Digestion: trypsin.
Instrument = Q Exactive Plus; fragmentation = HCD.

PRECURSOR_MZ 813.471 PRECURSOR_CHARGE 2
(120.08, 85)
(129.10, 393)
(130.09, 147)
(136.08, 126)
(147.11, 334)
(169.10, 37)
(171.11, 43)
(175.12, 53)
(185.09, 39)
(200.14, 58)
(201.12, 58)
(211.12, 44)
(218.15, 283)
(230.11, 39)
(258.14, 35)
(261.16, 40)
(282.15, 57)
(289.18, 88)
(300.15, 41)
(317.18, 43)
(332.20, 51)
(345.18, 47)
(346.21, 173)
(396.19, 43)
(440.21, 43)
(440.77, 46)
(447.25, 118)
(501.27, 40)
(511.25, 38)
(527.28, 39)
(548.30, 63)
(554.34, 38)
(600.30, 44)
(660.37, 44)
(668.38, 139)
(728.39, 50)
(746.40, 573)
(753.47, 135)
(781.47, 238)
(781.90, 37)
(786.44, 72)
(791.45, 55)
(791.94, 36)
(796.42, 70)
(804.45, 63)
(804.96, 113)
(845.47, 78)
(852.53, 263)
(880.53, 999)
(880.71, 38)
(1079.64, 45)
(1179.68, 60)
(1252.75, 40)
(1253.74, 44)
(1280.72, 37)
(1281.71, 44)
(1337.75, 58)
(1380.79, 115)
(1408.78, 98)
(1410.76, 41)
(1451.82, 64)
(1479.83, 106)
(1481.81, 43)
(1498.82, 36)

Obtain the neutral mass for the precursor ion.
1624.927 Da, where the mass equals 2 times (m/z − 1.00728).

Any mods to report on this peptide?
None.

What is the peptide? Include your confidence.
{"ARAAALNIVPTTTGAAK": "99%"}

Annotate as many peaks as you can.
b9 880.53, y8 746.40, y1-H2O 129.10, y1 147.11, y2 218.15, a9 852.53, b8 781.47, y4 346.21, y1-NH3 130.09, b7 668.38, a8 753.47, y5 447.25, y15-H2O 1380.79, precursor-NH3++ 804.96, b16 1479.83, b15 1408.78, y3 289.18, y9 845.47, a16 1451.82, precursor-H2O++ 804.45, y6 548.30, b12 1179.68, b14 1337.75, y2-NH3 201.12, y2-H2O 200.14, internal PTT-H2O 282.15, y8-H2O 728.39, b9++ 440.77, b14-H2O++ 660.37, b2-NH3 211.12, internal PTT 300.15, internal TGA 230.11, b6 554.34, b13 1280.72

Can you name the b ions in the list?
b6, b7, b8, b9, b12, b13, b14, b15 and b16.

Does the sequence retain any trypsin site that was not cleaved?
n = 1; after R2.

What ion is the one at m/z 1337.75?
The peak at m/z 1337.75 is assigned to b14, which represents the first 14 residues (ARAAALNIVPTTTG), charge 1+.

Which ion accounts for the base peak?
For m/z 880.53, the assignment is b9: the first 9 residues (ARAAALNIV), charge 1+.